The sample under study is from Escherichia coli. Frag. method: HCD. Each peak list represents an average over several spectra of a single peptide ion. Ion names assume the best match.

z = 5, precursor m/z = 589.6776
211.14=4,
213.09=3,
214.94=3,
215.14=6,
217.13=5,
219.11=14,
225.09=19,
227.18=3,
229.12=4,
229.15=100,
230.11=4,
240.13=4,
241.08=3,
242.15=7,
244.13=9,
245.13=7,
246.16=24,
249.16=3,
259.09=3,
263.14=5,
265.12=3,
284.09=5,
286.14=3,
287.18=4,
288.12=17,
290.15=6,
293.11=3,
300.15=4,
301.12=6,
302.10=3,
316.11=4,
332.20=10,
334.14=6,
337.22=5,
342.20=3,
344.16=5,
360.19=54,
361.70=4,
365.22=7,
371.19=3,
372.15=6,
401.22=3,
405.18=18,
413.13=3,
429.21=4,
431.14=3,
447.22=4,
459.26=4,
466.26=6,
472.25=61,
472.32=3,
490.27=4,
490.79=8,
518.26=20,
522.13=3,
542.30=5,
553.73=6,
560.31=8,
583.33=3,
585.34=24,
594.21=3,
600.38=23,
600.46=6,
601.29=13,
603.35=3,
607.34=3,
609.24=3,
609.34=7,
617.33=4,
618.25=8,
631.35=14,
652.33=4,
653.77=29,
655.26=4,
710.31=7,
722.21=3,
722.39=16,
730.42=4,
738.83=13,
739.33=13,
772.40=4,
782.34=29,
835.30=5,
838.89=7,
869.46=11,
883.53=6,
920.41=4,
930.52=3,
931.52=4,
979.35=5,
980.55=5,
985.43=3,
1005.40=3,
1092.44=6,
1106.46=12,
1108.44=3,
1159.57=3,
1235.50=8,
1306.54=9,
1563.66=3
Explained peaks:
246.16  y2
472.25  y4
585.34  y5
722.39  y6
361.70  y6²⁺
869.46  y7
219.11  b2
332.20  b3
560.31  b5
631.35  b6
730.42  b7
1159.57  b11
1235.50  y10-NH3
618.25  y10-NH3²⁺
542.30  b5-H2O
603.35  a6
242.15  internal-GLA
286.14  internal-DAV
300.15  internal-IDA
301.12  internal-NGE
316.11  internal-GEE
342.20  internal-IID
371.19  internal-GLAE
First choice: FAIIDAVNGEEYLSGLAEC(ph)FHLPEAR - 90%
Mods: phosphorylation on C19; Formula: C129H195N32O43PS; Bonds covered: 11 of 25; Order not shown by the fragments: F1-A2, I4-D5, N8-E11, Y12-C19, P23-E24, A25-R26